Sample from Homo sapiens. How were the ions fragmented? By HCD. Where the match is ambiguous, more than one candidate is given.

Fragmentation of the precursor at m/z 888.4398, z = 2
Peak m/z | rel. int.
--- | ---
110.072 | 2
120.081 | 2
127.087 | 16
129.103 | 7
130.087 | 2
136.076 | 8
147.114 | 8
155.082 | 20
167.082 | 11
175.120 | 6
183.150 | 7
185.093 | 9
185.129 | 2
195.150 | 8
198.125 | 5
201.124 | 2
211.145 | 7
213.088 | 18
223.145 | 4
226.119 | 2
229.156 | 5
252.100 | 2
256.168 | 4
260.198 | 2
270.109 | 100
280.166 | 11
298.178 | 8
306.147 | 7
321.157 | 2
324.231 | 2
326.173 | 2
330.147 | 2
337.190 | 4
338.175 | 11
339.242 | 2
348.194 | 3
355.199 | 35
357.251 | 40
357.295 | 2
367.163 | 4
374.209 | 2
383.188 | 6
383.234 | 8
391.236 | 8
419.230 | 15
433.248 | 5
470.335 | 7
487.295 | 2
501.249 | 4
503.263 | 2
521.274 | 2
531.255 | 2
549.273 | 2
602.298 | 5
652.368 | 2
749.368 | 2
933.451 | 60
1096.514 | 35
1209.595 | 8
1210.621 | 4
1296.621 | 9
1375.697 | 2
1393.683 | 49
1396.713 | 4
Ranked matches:
1. GPDLPSIYPSFTYYR (confidence 0.99)
Mods: none
Formula: C85H118N18O24
Error: +4.7 ppm
Backbone bonds with an ion: 11 of 14
Precursor neutral mass: 1774.865 Da
Fragment assignments: b3 270.11, y7 933.45, y11 1393.68, y8 1096.51, a4 355.20, b2 155.08, int. PD 213.09, a2 127.09, int. PS-H2O 167.08, int. LPS-H2O 280.17, y10 1296.62, int. PS 185.09, int. LPS 298.18, immonium Y 136.08, y9 1209.60, int. LP-CO 183.15, int. LP 211.15, b4 383.19, y1 175.12, y4 602.30, y3 501.25, y2-NH3 321.16, immonium F 120.08, int. PDL 326.17, int. IYP 374.21, int. SI 201.12, y5 749.37, b6-H2O 549.27, b3-H2O 252.10